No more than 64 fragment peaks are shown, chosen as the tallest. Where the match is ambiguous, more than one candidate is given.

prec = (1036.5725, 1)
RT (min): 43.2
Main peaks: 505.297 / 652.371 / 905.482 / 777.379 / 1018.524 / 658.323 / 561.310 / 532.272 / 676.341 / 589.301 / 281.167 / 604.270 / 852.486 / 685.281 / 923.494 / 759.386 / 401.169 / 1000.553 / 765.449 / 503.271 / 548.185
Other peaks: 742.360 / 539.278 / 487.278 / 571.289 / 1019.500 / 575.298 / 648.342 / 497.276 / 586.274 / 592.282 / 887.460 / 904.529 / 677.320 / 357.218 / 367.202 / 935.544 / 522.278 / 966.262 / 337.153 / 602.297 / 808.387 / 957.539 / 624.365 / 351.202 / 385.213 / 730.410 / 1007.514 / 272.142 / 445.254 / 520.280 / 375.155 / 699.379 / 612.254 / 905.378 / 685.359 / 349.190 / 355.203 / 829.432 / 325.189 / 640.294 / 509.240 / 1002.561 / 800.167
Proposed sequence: SPSLFGSTKL - 0.99
PTMs: none | Elemental formula: C47H77N11O15 | Monoisotopic mass: 1035.5601 Da | Precursor mass error: +5.0 ppm | Cleavages seen: 8 of 9 | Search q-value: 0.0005 | From protein: Nuclear pore complex protein Nup50 (NUP50, Q9UKX7) | Location: 221-230 | Observed mass: 1035.565 Da | Order taken from the database: S1-P2
Peaks accounted for: y5 at 505.297, y6 +F at 652.371, y7 +L at 765.449, y8 +S at 852.486, b4 at 385.213, b5 +F at 532.272, b6 +G at 589.301, b7 +S at 676.341, b8 +T at 777.379, b9 +K at 905.482, y5-H2O at 487.278, b6-H2O at 571.289, b7-H2O at 658.323, b8-H2O at 759.386, b9-H2O at 887.460, a4 at 357.218, a6 at 561.310, a7 at 648.342, prec-H2O at 1018.524

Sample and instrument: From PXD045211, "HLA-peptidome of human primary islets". Sample organism: Homo sapiens. Experimental condition: material: pancreatic islets; clinical group: non-diabetic donor; treatment: none (untreated); extract: HLA class I-bound peptides (W6/32 immunoprecipitation). Take into account that no protease digestion was applied to these peptides. Mass spectrometer used: timsTOF SCP.